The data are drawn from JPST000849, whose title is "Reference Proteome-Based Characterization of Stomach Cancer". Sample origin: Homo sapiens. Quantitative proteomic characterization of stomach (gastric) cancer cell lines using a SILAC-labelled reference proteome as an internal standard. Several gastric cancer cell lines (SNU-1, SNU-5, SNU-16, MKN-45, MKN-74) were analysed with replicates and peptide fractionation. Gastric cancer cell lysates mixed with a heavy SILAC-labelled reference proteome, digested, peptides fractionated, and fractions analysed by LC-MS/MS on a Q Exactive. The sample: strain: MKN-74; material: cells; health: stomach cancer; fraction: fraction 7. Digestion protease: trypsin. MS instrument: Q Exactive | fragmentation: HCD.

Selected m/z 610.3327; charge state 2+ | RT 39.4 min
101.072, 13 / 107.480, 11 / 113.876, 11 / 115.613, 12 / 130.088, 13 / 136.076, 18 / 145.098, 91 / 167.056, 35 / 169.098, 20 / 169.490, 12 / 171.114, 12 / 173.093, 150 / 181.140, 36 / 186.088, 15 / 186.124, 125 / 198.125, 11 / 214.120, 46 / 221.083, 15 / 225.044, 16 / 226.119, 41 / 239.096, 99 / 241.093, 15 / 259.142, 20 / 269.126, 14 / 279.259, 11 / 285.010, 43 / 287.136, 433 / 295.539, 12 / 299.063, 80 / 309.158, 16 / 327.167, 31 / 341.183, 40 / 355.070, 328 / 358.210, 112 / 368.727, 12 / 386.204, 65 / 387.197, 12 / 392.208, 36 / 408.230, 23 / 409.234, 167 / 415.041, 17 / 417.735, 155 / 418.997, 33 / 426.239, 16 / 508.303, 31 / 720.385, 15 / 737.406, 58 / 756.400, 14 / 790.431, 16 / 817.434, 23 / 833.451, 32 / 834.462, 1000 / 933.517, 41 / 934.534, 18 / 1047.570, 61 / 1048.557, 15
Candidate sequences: {"TANVPQTVPMR[Label:13C(6)]": "99%"}
Elemental formula: C45[13C]6H88N16O16S; Calculated monoisotopic mass: 1218.6486 Da; Precursor mass error: +1.8 ppm; Backbone bonds with an ion: 7 of 10; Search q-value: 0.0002; From protein: Transcriptional coactivator YAP1 (YAP1, P46937); Protein's organism: Homo sapiens; Neutral mass: 1218.651 Da
Marked peaks:
Q immonium: 101.072
a2: 145.098
b2: 173.093
y1: 181.140
int. AN: 186.088
int. NV-CO: 186.124
int. PQ-CO: 198.125
int. NV: 214.120
int. PQ: 226.119
a3: 259.142
b3-H2O: 269.126
b3: 287.136
int. PQT-H2O: 309.158
int. PQT: 327.167
a4: 358.210
b4: 386.204
y3-NH3: 392.208
y3: 409.234
y7++: 417.735
y4: 508.303
y6-NH3: 720.385
y6: 737.406
y7-NH3: 817.434
y7: 834.462
y9: 1047.570